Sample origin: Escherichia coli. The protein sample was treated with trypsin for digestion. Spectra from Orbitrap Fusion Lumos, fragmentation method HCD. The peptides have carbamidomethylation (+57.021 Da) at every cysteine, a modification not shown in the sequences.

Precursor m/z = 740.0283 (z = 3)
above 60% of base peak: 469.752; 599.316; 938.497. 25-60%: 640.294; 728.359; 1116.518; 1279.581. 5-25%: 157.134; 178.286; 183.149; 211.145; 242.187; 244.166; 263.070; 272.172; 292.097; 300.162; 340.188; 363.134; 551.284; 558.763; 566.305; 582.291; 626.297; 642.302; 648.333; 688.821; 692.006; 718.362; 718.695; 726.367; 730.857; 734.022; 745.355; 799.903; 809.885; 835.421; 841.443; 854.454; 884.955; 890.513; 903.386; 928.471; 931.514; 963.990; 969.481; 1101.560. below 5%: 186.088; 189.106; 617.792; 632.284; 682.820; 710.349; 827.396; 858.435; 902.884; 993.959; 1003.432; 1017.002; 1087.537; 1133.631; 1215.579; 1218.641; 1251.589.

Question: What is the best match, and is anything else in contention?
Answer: GSM[Oxidation]ASVAFHLNTQLNNGESPK
ID confidence: firm
Other candidates: nothing close

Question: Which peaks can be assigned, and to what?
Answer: 728.359 b14-H2O^2 | 734.022 precursor-H2O^3 | 928.471 y17^2 | 963.990 y18^2 | 835.421 y15^2 | 718.695 precursor-CH4SO^3 | 884.955 y16^2 | 244.166 y2 | 692.006 y19^3 | 745.355 y7 | 726.367 y13^2 | 363.134 b4 | 292.097 b3 | 799.903 y14^2 | 858.435 y8 | 1087.537 y10
Probably mixed in: GQYGHVVIDM[Oxidation]YPLEPGSNPK, 3+, precursor 739.69. Ions: 186.088 b2 | 599.316 y6 | 642.302 b6 | 841.443 y8 | 854.454 b8 | 938.497 y9 | 969.481 b9 | 1101.560 y10 | 1116.518 b10 | 1279.581 b11